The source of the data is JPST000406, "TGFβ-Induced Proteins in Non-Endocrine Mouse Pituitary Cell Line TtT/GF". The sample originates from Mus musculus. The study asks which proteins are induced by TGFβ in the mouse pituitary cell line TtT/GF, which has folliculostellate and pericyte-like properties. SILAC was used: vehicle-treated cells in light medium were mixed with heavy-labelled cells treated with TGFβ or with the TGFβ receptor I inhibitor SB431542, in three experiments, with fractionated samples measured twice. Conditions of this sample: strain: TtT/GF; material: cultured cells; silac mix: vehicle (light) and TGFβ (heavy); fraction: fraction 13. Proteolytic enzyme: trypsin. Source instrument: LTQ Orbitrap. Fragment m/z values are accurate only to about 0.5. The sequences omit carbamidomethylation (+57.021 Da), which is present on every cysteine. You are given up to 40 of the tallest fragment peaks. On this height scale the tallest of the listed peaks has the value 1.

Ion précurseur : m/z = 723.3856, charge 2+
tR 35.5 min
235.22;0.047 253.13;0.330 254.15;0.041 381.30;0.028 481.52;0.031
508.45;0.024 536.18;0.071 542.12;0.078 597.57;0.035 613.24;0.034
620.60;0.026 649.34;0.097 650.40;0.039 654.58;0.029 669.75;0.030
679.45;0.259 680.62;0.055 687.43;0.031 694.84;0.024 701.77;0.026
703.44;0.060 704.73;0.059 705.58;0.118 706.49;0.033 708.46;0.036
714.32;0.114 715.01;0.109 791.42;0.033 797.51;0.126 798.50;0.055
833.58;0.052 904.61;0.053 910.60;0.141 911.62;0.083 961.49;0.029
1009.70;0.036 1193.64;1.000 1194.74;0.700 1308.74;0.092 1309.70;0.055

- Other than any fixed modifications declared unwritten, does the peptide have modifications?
  Yes, specifically a heavy SILAC label on K15.

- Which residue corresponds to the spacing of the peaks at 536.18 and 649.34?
  Subtraction gives 113.16, which matches the residue mass of leucine or isoleucine (L/I) (113.08).

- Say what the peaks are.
  y6 = 542.12; y7 +A = 613.24; y9 +AI = 797.51; y10 +I = 910.60; y11 +V = 1009.70; y13 +PS = 1193.64; y13++ = 597.57; y14 +D = 1308.74; b2 +HD = 253.13; b5 +PSV = 536.18; b6 +I = 649.34; b8 +AI = 833.58; b9 +A = 904.61; b10 +G = 961.49; y4-NH3 = 381.30; y8-H2O = 708.46; b2-H2O = 235.22; a5 = 508.45; precursor-H2O++ = 714.32; b6 isotope = 650.40; y9 isotope = 798.50; y10 isotope = 911.62; y13 isotope = 1194.74; y14 isotope = 1309.70

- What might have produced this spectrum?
  HDPSVIAIAGSSSAK[Label:13C(6)] 99%

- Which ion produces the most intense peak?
  m/z 1193.64 is y13: the last 13 residues (PSVIAIAGSSSAK), charge 1+.

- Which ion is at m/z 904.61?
  Ion: b9. m/z: 904.61. Corresponds to the first 9 residues (HDPSVIAIA), charge 1+.

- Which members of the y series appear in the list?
  y6, y7, y9, y10, y11, y13 and y14.